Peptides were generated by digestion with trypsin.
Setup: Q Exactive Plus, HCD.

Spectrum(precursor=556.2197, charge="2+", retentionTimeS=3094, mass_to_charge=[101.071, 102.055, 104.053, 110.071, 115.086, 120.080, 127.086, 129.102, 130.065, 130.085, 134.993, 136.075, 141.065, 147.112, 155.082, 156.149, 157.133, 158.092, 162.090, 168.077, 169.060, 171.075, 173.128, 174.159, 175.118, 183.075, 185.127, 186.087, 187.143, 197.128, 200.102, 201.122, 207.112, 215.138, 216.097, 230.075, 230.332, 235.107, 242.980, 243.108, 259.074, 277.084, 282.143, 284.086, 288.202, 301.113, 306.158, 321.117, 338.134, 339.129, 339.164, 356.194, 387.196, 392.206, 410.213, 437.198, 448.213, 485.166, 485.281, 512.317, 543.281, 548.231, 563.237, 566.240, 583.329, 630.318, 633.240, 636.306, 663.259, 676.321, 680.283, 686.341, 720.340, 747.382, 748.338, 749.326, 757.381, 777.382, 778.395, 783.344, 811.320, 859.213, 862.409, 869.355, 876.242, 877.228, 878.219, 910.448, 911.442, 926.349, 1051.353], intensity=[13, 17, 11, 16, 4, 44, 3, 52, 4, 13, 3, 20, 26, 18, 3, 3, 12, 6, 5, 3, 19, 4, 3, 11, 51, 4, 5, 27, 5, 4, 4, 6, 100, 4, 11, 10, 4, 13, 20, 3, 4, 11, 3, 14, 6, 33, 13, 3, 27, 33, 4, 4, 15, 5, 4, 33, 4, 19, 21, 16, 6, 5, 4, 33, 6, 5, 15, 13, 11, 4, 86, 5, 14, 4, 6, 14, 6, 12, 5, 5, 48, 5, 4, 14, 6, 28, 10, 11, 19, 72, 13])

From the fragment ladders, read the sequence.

From precursor m/z 556.2197 and charge 2+, the neutral mass comes to 1110.425 Da.

From a start of water plus a proton (19.018), the y ions read from the C-terminal end:
y1 175.118: +156.100 = R
y2 306.158: +131.040 = M
y3 437.198: +131.040 = M
y4 566.240: +129.042 = E
y5 680.283: +114.043 = N
y6 811.320: +131.037 = M
y7 926.349: +115.029 = D
Step from the final y ion to the whole peptide (MH+): 185.08 = a gap consistent with A + N, or G + Q

With a proton (1.007) as the starting point, the b ladder from the N-terminus reads:
b2 186.087: +185.080 = a gap consistent with A + N, or G + Q
b3 301.113: +115.026 = D

From these steps alone: [185.080 Da]DMNEMMR.

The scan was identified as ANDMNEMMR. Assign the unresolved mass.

185.080 = AN (calculated 185.080)
Total: 1110.426 Da calculated, 1110.425 Da from the precursor.

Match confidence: almost certain, 99%
Fragment annotation: E immonium at 102.06, M immonium at 104.05, a2 at 158.09, b2-H2O at 168.08, b2-NH3 at 169.06, y1 at 175.12, b2 at 186.09, b3-NH3 at 284.09, b3 at 301.11, y2 at 306.16, y3 at 437.20, y4-H2O at 548.23, y4 at 566.24, y5-NH3 at 663.26, y5 at 680.28, y6 at 811.32, y7 at 926.35